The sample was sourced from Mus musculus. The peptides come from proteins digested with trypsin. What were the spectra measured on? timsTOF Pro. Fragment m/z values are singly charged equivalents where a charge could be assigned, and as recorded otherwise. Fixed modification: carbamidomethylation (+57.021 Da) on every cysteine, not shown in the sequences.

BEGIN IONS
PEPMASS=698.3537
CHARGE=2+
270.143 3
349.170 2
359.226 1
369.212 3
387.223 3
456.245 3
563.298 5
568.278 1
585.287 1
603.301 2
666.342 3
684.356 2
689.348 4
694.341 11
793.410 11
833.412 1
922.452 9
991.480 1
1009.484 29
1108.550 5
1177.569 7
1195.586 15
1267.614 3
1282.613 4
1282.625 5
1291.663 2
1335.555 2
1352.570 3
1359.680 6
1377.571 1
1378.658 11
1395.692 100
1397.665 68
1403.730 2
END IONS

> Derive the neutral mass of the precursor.
1394.693 Da; that is (m/z − 1.00728) times 2.

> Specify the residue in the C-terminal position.
Residue: lysine (K).

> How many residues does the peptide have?
12 residues long.

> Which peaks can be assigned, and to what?
1395.692 prec
1009.484 y8
1195.586 y10
694.341 y5
793.410 y6
922.452 y7
1177.569 y10-H2O
1108.550 y9
1282.625 y11
563.298 y4
689.348 prec-H2O(2+)
369.212 b4-H2O
387.223 b4
456.245 b5-H2O
270.143 b3-H2O
603.301 b6
349.170 y3
684.356 b7-H2O
359.226 a4
991.480 y8-H2O
833.412 b8
585.287 b6-H2O

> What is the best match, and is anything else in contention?
ISSVSEVMK[hydroxyisobutyryl]DSK
Assignment confidence: good, 90%

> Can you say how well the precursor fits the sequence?
Theory gives m/z 698.3554; the error is then -2.5 ppm.

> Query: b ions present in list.
b4, b6 and b8.

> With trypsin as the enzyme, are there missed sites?
It has none.